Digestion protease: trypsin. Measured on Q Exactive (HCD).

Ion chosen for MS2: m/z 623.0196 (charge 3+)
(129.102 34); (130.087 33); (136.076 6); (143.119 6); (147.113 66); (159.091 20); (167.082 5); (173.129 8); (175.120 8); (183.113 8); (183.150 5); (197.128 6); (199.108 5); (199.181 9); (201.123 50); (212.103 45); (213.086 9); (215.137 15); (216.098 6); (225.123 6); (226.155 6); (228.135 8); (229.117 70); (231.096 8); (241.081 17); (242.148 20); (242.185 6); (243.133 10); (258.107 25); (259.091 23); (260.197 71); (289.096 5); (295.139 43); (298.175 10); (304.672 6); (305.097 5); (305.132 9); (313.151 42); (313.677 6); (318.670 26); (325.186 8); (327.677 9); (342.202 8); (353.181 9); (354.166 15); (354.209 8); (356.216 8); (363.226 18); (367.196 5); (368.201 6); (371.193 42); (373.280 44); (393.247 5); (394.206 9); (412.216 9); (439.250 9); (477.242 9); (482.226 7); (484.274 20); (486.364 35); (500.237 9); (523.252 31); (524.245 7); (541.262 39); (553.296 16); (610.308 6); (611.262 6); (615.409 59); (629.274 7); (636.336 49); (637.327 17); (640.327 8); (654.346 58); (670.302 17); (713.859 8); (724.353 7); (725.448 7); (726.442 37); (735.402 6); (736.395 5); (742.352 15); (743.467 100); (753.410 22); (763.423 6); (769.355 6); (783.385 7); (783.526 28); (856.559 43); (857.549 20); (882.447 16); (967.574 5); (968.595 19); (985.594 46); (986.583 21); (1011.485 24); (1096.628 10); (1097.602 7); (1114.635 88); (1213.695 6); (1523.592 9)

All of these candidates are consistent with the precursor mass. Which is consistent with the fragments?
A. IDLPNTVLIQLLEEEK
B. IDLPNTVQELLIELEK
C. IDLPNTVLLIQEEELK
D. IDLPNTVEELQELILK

Selected: D, IDLPNTVEELQELILK. Matched b and y ion counts: 10 for A, 12 for B, 11 for C and 19 for D.

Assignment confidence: almost certain
Fragment matches:
* 743.467 = y6
* 1114.635 = y9
* 260.197 = y2
* 229.117 = b2
* 147.113 = y1
* 615.409 = y5
* 654.346 = b6
* 201.123 = a2
* 636.336 = b6-H2O
* 985.594 = y8
* 212.103 = PN internal
* 373.280 = y3
* 856.559 = y7
* 295.139 = PNT-H2O internal
* 371.193 = ELQ internal
* 313.151 = PNT internal
* 541.262 = PNTVE internal
* 726.442 = y6-NH3
* 486.364 = y4
* 129.102 = y1-H2O
* 130.087 = y1-NH3
* 258.107 = QE internal
* 1011.485 = b9
* 259.091 = EE internal
* 753.410 = b7
* 484.274 = LQEL internal
* 242.148 = LQ internal
* 363.226 = y6-H2O 2+
* 637.327 = b6-NH3
* 670.302 = PNTVEE internal
* 241.081 = EE-H2O internal
* 553.296 = b5
* 882.447 = b8
* 215.137 = EL-CO internal
* 243.133 = EL internal
* 1096.628 = y9-H2O
* 412.216 = PNTV internal
* 439.250 = b4
* 353.181 = ELQ-H2O internal
* 500.237 = EELQ internal
* 231.096 = EE-CO internal
* 342.202 = b3
* 356.216 = ELI internal
* 325.186 = LPN internal
* 1097.602 = y9-NH3
* 725.448 = y6-H2O
* 763.423 = y13 2+
* 735.402 = b7-H2O
* 225.123 = EL-H2O internal
* 1213.695 = y10
* 216.098 = NT internal
* 242.185 = y2-H2O
* 967.574 = y8-H2O
* 736.395 = b7-NH3